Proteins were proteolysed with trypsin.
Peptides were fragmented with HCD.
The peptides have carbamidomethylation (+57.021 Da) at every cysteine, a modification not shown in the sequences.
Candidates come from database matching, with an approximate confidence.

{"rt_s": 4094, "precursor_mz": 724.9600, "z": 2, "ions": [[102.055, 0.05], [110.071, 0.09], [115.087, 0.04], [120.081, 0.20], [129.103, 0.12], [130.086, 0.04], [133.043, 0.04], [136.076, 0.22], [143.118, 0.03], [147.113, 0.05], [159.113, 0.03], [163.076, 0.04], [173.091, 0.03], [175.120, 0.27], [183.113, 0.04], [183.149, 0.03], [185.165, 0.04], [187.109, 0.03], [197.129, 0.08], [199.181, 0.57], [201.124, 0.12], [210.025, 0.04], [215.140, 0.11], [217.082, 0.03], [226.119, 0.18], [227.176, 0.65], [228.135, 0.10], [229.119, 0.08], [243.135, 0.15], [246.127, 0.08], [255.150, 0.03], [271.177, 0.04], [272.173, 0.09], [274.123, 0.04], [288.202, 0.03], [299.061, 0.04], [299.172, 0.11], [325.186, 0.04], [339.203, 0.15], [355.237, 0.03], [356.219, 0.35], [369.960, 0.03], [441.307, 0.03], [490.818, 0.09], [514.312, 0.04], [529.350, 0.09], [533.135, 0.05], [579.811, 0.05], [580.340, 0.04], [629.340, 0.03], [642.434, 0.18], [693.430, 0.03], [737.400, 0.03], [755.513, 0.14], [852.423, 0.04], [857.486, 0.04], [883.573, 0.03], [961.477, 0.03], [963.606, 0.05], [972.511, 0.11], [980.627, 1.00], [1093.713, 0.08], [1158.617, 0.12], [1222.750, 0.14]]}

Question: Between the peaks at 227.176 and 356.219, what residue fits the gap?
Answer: The interval measures 129.043 and matches glutamate (E), residue mass 129.043.

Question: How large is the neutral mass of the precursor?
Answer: That works out to 1447.905 Da: (m/z − 1.00728) × 2.

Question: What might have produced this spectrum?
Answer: LLELPQILQILR
ID confidence: 0.90

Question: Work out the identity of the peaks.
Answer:
- y_1+, 175.120
- y_2+, 288.202
- y_4+, 529.350
- y_5+, 642.434
- y_6+, 755.513
- y_7+, 883.573
- y_8+, 980.627
- y_8++, 490.818
- y_9+, 1093.713
- y_10+, 1222.750
- b_2+, 227.176
- b_3+, 356.219
- y_2-NH3+, 271.177
- y_8-NH3+, 963.606
- a_2+, 199.181
- internal LE-CO, 215.140
- internal PQ, 226.119
- internal LE, 243.135
- internal LPQ, 339.203
- internal QIL, 355.237
- internal PQILQI, 693.430
- immonium E, 102.055

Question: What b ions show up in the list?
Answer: b2 and b3.

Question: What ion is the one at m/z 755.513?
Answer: m/z 755.513 is assigned as y_6+, that is, the last 6 residues (ILQILR), charge 1+.